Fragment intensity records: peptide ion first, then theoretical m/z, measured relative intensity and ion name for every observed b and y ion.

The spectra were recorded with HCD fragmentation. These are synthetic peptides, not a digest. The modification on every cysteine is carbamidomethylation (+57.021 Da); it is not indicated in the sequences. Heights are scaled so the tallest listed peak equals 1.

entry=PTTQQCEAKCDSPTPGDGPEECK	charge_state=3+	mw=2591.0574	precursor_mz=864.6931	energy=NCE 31
M/Z          intensity    assignment
======================================
147.1128     0.104        y1
199.1077     0.232        b2
307.1435     0.227        y2
428.2140     0.148        b4
494.7057     0.538        y9(2+)
556.2725     0.095        b5
593.7559     0.100        y11(2+)
602.7579     0.066        b10(2+)
660.2714     0.151        b11(2+)
662.2814     0.087        y5
694.7853     0.061        y13(2+)
703.7874     0.119        b12(2+)
716.3032     0.062        b6
719.3029     0.621        y6
802.8376     0.188        b14(2+)
834.3298     0.078        y7
845.3458     0.073        b7
874.3667     0.084        y16(2+)
891.3513     0.160        y8
916.3829     0.150        b8
937.3882     0.066        b17(2+)
988.4041     1.000        y9
1018.9033    0.101        y18(2+)
1089.4517    0.127        y10
1186.5045    0.291        y11
1197.4857    0.114        y21(2+)
1248.0096    0.101        y22(2+)
1273.5365    0.093        y12
1319.5355    0.080        b11
1388.5635    0.078        y13
1406.5675    0.122        b12
1604.6680    0.065        b14

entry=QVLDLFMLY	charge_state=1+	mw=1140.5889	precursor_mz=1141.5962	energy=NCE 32
M/Z          intensity    assignment
======================================
228.1343     0.553        b2
295.1652     0.176        y2
341.2183     0.300        b3
456.2453     1.000        b4
569.3293     0.478        b5
716.3978     0.479        b6
847.4382     0.271        b7
960.5223     0.091        b8

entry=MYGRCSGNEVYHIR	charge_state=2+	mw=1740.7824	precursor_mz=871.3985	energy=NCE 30
M/Z          intensity    assignment
======================================
175.1190     1.000        y1
288.2030     0.210        y2
425.2619     0.264        y3
508.2337     0.260        b4
588.3253     0.180        y4
687.3937     0.346        y5
727.8006     0.632        b12(2+)
784.3427     0.223        b13(2+)
816.4363     0.172        y6
987.5007     0.273        y8
1055.4033    0.384        b9
1074.5327    0.245        y9
1154.4717    0.176        b10
1234.5634    0.603        y10
1317.5350    0.462        b11
1454.5940    0.202        b12
1567.6781    0.355        b13

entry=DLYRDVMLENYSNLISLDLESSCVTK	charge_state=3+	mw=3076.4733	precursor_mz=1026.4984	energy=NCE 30
M/Z          intensity    assignment
======================================
147.1128     0.118        y1
229.1183     0.141        b2
248.1605     0.238        y2
347.2289     0.065        y3
507.2596     0.175        y4
568.2762     0.050        b9(2+)
594.2916     0.231        y5
625.2977     0.126        b10(2+)
663.3097     0.067        b5
681.3236     0.406        y6
706.8294     0.251        b11(2+)
750.3454     0.037        b12(2+)
762.3781     0.312        b6
810.3662     0.415        y7
863.9089     0.812        b14(2+)
893.4186     0.479        b7
923.4503     0.313        y8
1006.5026    0.560        b8
1020.5090    0.125        b17(2+)
1038.4772    0.657        y9
1135.5452    0.445        b9
1151.5613    0.251        y10
1238.5933    1.000        y11
1249.5881    0.384        b10
1351.6774    0.431        y12
1412.6515    0.061        b11
1613.7264    0.074        b13